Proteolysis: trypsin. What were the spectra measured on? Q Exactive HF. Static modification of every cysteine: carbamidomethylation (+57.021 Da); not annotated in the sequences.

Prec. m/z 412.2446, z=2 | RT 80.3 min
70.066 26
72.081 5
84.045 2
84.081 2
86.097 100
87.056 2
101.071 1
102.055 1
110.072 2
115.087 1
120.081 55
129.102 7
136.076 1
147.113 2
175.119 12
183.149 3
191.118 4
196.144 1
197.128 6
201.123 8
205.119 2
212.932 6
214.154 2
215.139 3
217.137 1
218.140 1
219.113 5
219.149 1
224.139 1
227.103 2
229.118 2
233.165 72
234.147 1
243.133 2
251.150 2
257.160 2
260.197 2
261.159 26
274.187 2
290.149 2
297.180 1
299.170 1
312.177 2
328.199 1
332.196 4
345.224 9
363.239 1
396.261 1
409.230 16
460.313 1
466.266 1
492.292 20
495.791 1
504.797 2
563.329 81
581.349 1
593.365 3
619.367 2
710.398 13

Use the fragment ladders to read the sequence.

The precursor m/z of 412.2446 at charge 2+ translates to a neutral mass of 822.475 Da.

y ions: C-terminus first, starting mass water plus a proton (19.018):
y1 175.119: +156.101 = R
y2 274.187: +99.068 = V
y3 345.224: +71.037 = A
y4 492.292: +147.068 = F
y5 563.329: +71.037 = A
y6 710.398: +147.069 = F
Taking the last y ion from MH+ leaves 113.08 = L/I

b series | from N-terminus | start H+ (1.007):
b2 261.159: +260.152 = perhaps F + L/I (order unknown)
b3 332.196: +71.037 = A

Peptide match LFAFAVR; calc. mass 822.475 Da. The masses do not tell L from I, so that choice is not read from the ladders.

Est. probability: 99%
Identified fragments:
| m/z | ion |
|---|---|
| 175.12 | y1 +R |
| 274.19 | y2 +V |
| 345.22 | y3 +A |
| 492.29 | y4 +F |
| 563.33 | y5 +A |
| 710.40 | y6 +F |
| 261.16 | b2 +LF |
| 332.20 | b3 +A |
| 257.16 | y2-NH3 |
| 328.20 | y3-NH3 |
| 233.17 | a2 |
| 191.12 | FA-CO internal |
| 219.11 | FA internal |
| 290.15 | AFA internal |
| 72.08 | imm V |
| 86.10 | imm L/I |
| 120.08 | imm F |